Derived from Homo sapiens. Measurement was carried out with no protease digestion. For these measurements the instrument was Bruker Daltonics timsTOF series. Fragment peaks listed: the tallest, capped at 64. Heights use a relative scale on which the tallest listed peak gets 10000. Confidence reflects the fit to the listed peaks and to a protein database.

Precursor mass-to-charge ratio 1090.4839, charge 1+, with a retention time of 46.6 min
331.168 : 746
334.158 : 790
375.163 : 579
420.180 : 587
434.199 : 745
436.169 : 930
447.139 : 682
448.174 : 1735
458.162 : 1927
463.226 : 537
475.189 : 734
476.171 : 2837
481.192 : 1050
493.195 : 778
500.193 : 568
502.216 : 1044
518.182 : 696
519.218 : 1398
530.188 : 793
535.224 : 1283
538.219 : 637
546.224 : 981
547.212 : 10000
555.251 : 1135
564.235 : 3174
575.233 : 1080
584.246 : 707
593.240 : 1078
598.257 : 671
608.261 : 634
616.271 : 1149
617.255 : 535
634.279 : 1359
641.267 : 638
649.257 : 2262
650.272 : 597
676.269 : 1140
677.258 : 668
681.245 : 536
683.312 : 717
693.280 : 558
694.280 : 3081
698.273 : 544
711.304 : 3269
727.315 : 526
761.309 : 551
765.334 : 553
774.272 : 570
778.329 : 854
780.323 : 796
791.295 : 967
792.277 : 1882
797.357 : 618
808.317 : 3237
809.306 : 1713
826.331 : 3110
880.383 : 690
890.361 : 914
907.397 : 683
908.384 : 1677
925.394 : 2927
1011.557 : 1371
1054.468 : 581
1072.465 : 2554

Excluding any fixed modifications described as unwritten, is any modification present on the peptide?
Modifications to report: none.

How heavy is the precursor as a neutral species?
By the relation M = (m/z − 1.00728) × 1, M is 1089.477 Da.

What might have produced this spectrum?
QYSNAFDVF
Probability: 0.99

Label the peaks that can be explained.
b5-NH3 547.212, b6 711.304, b7-H2O 808.317, b5 564.235, b7 826.331, b6-NH3 694.280, b8 925.394, b4-NH3 476.171, precursor-H2O 1072.465, int(NAFD) 448.174, b7-NH3 809.306, b8-NH3 908.384, b5-H2O 546.224, b4 493.195, b4-H2O 475.189, a6 683.312, b8-H2O 907.397, int(SNAF) 420.180, b6-H2O 693.280

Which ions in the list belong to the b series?
b4, b5, b6, b7 and b8.

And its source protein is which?
Protein Tob1 (TOB1, P50616), residues 302 to 310.

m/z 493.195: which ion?
m/z 493.195 is due to b4, that is, the first 4 residues (QYSN), charge 1+.